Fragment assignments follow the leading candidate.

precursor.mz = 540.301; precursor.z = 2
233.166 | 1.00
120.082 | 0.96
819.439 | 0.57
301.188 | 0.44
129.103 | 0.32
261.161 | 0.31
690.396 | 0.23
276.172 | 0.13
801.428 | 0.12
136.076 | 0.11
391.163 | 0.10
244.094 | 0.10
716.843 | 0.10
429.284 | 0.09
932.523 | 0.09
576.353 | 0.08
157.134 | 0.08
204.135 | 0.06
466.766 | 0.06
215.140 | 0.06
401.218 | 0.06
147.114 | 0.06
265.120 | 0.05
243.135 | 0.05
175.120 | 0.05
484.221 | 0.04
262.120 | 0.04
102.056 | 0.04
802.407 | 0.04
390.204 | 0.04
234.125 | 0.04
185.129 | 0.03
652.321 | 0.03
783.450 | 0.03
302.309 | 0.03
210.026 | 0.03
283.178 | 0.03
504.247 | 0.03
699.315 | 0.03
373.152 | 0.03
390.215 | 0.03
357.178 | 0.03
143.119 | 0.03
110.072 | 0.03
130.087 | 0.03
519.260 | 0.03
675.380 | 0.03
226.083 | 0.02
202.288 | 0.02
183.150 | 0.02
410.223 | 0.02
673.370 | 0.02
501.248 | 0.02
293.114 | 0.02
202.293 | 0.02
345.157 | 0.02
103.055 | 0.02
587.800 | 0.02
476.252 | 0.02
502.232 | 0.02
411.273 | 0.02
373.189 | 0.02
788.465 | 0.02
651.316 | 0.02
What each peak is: y1 +K = 147.11, y2 +G = 204.14, y3 +P = 301.19, y4 +K = 429.28, y5 +F = 576.35, y6 +N = 690.40, y7 +E = 819.44, y7++ = 410.22, y8 +L = 932.52, y8++ = 466.77, b2 +FL = 261.16, b3 +E = 390.20, b4 +N = 504.25, b5 +F = 651.32, y1-H2O = 129.10, y1-NH3 = 130.09, y3-H2O = 283.18, y4-H2O = 411.27, y6-NH3 = 673.37, y7-H2O = 801.43, y7-NH3 = 802.41, y7-H2O++ = 401.22, a2 = 233.17, a4 = 476.25, internal LE-CO = 215.14, internal EN-H2O = 226.08, internal NF-CO = 234.13, internal LE = 243.14, internal EN = 244.09, internal NF = 262.12, internal FK = 276.17, internal LEN = 357.18, internal ENF-H2O = 373.15, internal NFK = 390.22, internal ENF = 391.16, internal ENFK = 519.26, immonium E = 102.06, immonium F = 120.08
Peptide: FLENFKPGK [high, 99%]
Mods: none; Formula: C52H78N12O13; Calculated mass: 1078.5811 Da; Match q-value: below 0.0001; Protein match: C-1-tetrahydrofolate synthase, cytoplasmic (MTHFD1, A4FUD0); Observed mass: 1078.587 Da

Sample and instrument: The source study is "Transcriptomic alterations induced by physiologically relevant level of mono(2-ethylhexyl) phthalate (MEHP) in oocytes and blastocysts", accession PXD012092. The sample derives from Bos taurus. Conditions of this sample: material: in vitro matured oocytes (pool of 200). Digestion was done with trypsin. Instrument = Q Exactive.